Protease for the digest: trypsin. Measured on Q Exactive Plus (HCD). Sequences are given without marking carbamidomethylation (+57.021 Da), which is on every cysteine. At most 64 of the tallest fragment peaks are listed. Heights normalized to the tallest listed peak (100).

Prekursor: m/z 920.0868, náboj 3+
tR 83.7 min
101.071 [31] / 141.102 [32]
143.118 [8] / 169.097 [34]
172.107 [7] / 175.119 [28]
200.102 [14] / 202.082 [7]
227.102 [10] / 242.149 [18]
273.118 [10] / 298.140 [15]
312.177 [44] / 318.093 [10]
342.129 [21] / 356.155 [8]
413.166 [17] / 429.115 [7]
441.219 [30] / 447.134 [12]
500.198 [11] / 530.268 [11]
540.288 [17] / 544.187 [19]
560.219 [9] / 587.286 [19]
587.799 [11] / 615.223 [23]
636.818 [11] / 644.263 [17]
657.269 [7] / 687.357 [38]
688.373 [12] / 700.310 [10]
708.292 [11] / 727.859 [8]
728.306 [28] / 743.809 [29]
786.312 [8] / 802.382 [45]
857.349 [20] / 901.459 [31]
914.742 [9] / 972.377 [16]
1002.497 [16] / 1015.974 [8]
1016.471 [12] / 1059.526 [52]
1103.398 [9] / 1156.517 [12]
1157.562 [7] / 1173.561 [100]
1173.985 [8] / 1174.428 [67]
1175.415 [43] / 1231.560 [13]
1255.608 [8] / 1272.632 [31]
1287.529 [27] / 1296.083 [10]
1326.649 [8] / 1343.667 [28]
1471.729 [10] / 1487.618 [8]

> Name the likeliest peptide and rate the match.
APEDSDIEDSDIQAVNGTVDFVEHR
ID confidence: 0.90
Close rivals: PAEDSDIEDSDIQAVNGTVDFVEHR 0.05

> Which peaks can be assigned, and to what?
1173.561: y10
1174.428: b11
1059.526: y9
802.382: y6
312.177: y2
687.357: y5
169.097: b2
141.102: a2
1272.632: y11
901.459: y7
101.071: imm. Q
441.219: y3
728.306: b7
1343.667: y12
175.119: y1
1287.529: b12
615.223: b6
342.129: PED internal
857.349: b8
587.286: y10^2
544.187: PEDSD internal
242.149: IQ internal
413.166: b4
540.288: y4
1002.497: y8
972.377: b9
298.140: b3
200.102: QA internal
1016.471: y18^2+i
447.134: EDSD internal
530.268: y9^2
636.818: y11^2
500.198: b5
318.093: DSD internal
227.102: PE internal
700.310: a7
273.118: NGT internal
1471.729: y13
1015.974: y18^2
1255.608: y11-NH3
1326.649: y12-NH3
727.859: y13-NH3^2
657.269: PEDSDI internal
172.107: QA-CO internal

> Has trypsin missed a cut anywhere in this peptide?
None present.

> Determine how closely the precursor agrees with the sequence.
Expected m/z 920.0861; deviation +0.7 ppm.